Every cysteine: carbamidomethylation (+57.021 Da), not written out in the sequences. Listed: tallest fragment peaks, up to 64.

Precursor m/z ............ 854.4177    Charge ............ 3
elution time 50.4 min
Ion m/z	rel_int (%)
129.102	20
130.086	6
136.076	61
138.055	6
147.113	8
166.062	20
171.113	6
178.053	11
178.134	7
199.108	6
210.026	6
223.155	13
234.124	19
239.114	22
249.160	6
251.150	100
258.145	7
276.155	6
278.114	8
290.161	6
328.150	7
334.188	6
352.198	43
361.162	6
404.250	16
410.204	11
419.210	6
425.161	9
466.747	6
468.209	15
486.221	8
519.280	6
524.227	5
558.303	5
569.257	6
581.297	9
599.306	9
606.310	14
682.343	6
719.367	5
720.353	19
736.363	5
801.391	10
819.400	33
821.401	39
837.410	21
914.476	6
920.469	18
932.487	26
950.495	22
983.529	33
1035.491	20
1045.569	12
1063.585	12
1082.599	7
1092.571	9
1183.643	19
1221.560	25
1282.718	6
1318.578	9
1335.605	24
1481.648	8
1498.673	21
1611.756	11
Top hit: LHTPTEGTILYNGEDVTNSDKEK
Probability: 0.99
Modified residues: none
Chemical formula: C109H173N29O42
Precursor error: +0.8 ppm
Explained intensity: 75%
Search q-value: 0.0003
From protein: Oligopeptide/dipeptide ABC transporter, ATP-binding protein (TDE_1076, Q73NS6)
Measured neutral mass: 2560.231 Da
Order not fixed by the main ion series: L1-H2, P4-G7, G13-E14
Fragment matches: y1-H2O = 129.10 | y1-NH3 = 130.09 | Imm-Y = 136.08 | y1 = 147.11 | int(TP-CO) = 171.11 | int(TP) = 199.11 | a2 = 223.16 | int(HT) = 239.11 | b2 = 251.15 | y2-H2O = 258.15 | y2 = 276.16 | int(YN) = 278.11 | int(PTE) = 328.15 | b3-H2O = 334.19 | b3 = 352.20 | y3 = 404.25 | b8-H2O 2+ = 410.20 | b8 2+ = 419.21 | b9-H2O 2+ = 466.75 | int(PTEGT) = 486.22 | y4 = 519.28 | int(PTEGTI) = 599.31 | y5 = 606.31 | y6 = 720.35 | b7 = 736.36 | b8-H2O = 819.40 | y7 = 821.40 | b8 = 837.41 | y8 = 920.47 | b9-H2O = 932.49 | b9 = 950.50 | y9 = 1035.49 | b10-H2O = 1045.57 | b10 = 1063.59 | y11 = 1221.56 | y12-NH3 = 1318.58 | y12 = 1335.61 | y13-NH3 = 1481.65 | y13 = 1498.67 | y14 = 1611.76

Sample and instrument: Sample origin: Treponema denticola ATCC 35405. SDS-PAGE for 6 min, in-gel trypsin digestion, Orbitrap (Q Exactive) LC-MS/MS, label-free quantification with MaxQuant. Conditions of this sample: strain: ATCC 35405. The protease here was trypsin. These are HCD spectra acquired on Q Exactive.